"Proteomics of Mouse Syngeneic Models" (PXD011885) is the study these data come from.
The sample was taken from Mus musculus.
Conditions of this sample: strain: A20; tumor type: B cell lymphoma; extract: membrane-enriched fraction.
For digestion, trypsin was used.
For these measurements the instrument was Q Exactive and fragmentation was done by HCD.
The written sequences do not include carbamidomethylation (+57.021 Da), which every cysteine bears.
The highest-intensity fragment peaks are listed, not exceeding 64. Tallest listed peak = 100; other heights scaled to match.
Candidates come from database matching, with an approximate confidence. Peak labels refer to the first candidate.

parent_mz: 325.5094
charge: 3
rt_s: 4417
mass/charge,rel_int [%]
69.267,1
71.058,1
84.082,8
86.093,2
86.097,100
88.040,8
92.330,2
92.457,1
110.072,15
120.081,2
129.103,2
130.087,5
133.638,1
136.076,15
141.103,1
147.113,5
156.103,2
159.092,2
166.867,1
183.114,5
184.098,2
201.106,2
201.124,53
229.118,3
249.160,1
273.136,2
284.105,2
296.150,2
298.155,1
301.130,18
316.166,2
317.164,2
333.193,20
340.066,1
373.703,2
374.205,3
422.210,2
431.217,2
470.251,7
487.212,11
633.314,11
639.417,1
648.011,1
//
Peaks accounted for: {"147.113": "y1 +K", "333.193": "y2 +W", "470.251": "y3 +H", "633.314": "y4 +Y", "317.164": "y4 2+", "373.703": "y5 2+ +L", "431.217": "y6 2+ +D", "229.118": "b2 +LD", "129.103": "y1-H2O", "130.087": "y1-NH3", "316.166": "y2-NH3", "422.210": "y6-H2O 2+", "201.124": "a2", "273.136": "int. YH-CO", "301.130": "int. YH", "487.212": "int. YHW", "84.082": "imm K-NH3", "86.097": "imm L/I", "88.040": "imm D", "110.072": "imm H", "136.076": "imm Y", "159.092": "imm W"}
Candidate peptides:
- LDLYHWK, 0.99
Modified residues: none
Elemental formula: C48H67N11O11
Monoisotopic mass: 973.5022 Da
Matched intensity: 89%
Backbone bonds with an ion: 6 of 6
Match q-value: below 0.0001
Taxon: Mus musculus
Neutral mass: 973.506 Da